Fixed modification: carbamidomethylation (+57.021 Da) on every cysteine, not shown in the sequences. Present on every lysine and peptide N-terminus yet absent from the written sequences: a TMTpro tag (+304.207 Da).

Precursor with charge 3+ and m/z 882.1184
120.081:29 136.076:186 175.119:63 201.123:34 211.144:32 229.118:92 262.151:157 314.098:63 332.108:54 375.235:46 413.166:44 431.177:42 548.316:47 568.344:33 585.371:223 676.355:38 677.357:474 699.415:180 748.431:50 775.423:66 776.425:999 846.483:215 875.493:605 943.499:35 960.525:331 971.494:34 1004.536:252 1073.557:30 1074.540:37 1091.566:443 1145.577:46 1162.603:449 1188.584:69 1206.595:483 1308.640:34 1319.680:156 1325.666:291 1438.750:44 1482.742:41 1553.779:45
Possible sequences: {"GWEVVESDLYAMNFNPLISR": 0.99}
PTMs: only the fixed ones | Calculated mass: 2643.3328 Da | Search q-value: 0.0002 | Organism: Rattus norvegicus | Neutral mass: 2643.333 Da | Stretches of unproven order: G1-W2, P16-L17
Identified fragments:
175.119,y1
262.151,y2
375.235,y3
585.371,y5
699.415,y6
846.483,y7
960.525,y8
1162.603,y10
1325.666,y11
1438.750,y12
548.316,b2
677.357,b3
776.425,b4
875.493,b5
1004.536,b6
1091.566,b7
1206.595,b8
1319.680,b9
1482.742,b10
1553.779,b11
568.344,y5-17
943.499,y8-17
1074.540,y9-17
1145.577,y10-17
1308.640,y11-17
1073.557,b7-18
1188.584,b8-18
748.431,a4
201.123,internal-IS
211.144,internal-PL
229.118,internal-EV
314.098,internal-ESD-18
332.108,internal-ESD
431.177,internal-VESD
120.081,Imm-F
136.076,Imm-Y

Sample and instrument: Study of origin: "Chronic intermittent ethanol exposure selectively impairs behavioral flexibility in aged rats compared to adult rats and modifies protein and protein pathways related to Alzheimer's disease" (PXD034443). Species sampled: Rattus norvegicus. Experimental condition: material: hippocampus; time: aged (70 weeks old at start); tmt mix: ethanol gavage and water gavage rats; fraction: 17. Digestion protease: trypsin. Instrument | Q Exactive HF.